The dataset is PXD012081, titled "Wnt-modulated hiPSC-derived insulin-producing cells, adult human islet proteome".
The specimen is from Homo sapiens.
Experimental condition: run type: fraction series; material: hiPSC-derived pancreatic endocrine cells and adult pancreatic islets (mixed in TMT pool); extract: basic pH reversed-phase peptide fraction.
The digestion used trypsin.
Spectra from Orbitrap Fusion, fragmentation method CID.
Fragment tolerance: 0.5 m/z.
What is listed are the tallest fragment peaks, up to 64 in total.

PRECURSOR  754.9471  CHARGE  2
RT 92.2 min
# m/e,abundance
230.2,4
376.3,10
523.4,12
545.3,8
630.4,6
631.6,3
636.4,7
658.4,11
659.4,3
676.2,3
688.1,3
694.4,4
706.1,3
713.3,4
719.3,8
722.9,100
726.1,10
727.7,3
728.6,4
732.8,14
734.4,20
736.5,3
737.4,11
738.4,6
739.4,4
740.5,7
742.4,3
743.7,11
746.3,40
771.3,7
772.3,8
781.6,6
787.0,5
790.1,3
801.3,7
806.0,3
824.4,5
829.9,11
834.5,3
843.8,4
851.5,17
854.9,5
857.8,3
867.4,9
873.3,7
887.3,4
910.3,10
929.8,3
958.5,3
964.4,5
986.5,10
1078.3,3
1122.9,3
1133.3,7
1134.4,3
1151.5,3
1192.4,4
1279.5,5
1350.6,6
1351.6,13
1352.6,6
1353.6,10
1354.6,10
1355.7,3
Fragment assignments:
746.3: p-H2O(2+)
851.5: y5
523.4: y2
737.4: y4
658.4: b4
986.5: b7
376.3: y1
545.3: b3
772.3: b5
719.3: y4-H2O
873.3: b6
636.4: y3
738.4: y4 13C
630.4: a4
964.4: y6
834.5: y5-NH3
659.4: b4 13C
958.5: a7
Possible sequences: {"[TMT6plex]-SNNINTLFK[TMT6plex]": 0.99}
Formula: C62[13C]8H115N15[15N]2O19 | Theoretical neutral mass: 1507.8764 Da | Share of listed intensity explained: 32% | Backbone bonds with an ion: 6 of 8 | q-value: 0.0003 | Protein's organism: Homo sapiens | Precursor neutral mass: 1507.880 Da | Stretches of unproven order: S1-N3